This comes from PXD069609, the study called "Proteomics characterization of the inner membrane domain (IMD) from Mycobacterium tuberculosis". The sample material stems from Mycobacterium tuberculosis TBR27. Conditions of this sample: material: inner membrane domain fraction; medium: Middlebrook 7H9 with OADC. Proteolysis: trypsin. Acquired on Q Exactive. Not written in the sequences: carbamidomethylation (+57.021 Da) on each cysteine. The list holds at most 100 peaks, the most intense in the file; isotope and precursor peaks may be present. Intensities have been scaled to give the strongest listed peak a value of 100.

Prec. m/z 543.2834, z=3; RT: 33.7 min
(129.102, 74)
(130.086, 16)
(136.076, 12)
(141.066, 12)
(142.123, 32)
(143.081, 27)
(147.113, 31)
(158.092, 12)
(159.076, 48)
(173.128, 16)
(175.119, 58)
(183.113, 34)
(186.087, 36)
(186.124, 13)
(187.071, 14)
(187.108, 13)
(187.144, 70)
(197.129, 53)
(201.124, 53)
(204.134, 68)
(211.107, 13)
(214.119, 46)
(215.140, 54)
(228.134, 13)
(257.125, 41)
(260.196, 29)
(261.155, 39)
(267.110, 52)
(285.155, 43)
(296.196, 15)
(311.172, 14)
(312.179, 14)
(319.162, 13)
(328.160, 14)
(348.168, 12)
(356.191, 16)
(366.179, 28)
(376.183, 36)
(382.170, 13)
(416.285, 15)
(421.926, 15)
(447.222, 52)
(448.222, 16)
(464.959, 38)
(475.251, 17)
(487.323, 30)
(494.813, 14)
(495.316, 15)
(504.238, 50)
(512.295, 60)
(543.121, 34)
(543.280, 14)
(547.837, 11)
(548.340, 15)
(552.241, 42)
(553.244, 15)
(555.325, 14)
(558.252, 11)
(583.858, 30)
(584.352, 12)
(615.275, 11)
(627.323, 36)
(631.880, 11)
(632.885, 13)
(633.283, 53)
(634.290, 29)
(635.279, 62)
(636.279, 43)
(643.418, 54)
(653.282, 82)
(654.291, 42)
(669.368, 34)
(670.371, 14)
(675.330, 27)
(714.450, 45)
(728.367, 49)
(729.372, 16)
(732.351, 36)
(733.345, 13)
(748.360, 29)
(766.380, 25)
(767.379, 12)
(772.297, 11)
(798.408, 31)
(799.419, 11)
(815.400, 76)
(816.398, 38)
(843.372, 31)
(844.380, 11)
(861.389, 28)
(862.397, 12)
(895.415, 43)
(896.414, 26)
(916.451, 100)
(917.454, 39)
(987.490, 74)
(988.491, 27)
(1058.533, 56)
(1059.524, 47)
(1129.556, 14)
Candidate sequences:
  LTVNAAAATSTDTVHR [near certain, 99%]
PTMs: none | Formula: C67H114N22O25 | Calculated mass: 1626.8325 Da | Explained intensity: 35% | Bond coverage: 11 of 15 | Stretches of unproven order: L1-T2, V3-A5, T13-V14
Peak labels: y(1) at 175.119, y(2) at 312.179, y(4) at 512.295, y(5) at 627.323, y(6) at 728.367, y(7) at 815.400, y(8) at 916.451, y(9) at 987.490, y(10) at 1058.533, y(11) at 1129.556, b(2) at 215.140, y(1)-NH3 at 158.092, b(2)-H2O at 197.129, b(3)-H2O at 296.196, a(2) at 187.144, precursor+++ at 543.280, int(AAA) at 214.119, int(NAA) at 257.125, int(VNA) at 285.155, int(NAAA) at 328.160, int(VNAA) at 356.191, y(6) iso1 at 729.372, y(7) iso1 at 816.398, y(8) iso1 at 917.454, y(9) iso1 at 988.491, y(10) iso1 at 1059.524